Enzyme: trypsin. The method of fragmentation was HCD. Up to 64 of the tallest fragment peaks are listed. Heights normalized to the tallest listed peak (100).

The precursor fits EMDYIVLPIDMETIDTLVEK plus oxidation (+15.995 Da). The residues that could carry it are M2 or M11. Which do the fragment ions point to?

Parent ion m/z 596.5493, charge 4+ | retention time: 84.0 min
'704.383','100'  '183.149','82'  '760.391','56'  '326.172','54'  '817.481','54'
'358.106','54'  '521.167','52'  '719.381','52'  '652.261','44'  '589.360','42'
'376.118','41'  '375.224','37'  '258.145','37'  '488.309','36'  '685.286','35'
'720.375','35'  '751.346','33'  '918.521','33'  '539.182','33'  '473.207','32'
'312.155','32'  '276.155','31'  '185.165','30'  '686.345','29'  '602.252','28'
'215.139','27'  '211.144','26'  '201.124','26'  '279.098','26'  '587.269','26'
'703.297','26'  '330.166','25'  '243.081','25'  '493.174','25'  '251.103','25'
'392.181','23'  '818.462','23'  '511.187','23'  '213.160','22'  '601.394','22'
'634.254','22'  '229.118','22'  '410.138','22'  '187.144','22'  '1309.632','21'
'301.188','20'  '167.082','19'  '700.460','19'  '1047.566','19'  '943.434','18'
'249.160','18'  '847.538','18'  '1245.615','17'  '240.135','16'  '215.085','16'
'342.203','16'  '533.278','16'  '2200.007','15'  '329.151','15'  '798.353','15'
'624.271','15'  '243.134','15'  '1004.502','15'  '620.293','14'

The peptide is EMDYIVLPIDM(+15.99)ETIDTLVEK, with the modification on M11. With the modification on M11 there is a fit to b3 at 376.118, b5 at 652.261 and y13 2+ at 760.391; with it on M2 there is not.

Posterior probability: 99%
Labelled peaks: y2 (276.155), y3 (375.224), y4 (488.309), y5 (589.360), y6 (704.383), y7 (817.481), y8 (918.521), y9 (1047.566), y11 (1309.632), y13 2+ (760.391), b3 (376.118), b4 (539.182), b5 (652.261), b6 (751.346), y2-H2O (258.145), b2-H2O (243.081), b3-H2O (358.106), b4-H2O (521.167), b5-H2O (634.254), a4 (511.187), a5 (624.271), int LP-CO (183.149), int IV-CO (185.165), int TI-CO (187.144), int ID-CO (201.124), int LP (211.144), int IV (213.160), int TI (215.139), int ID (229.118), int DY-CO (251.103), int DY (279.098), int TID-H2O (312.155), int PID (326.172), int TID (330.166), int LVE (342.203), int DYI (392.181), int MDY (410.138), int PIDM(+15.99) (473.207), int PIDM(+15.99)E (602.252), int PIDM(+15.99)ET (703.297)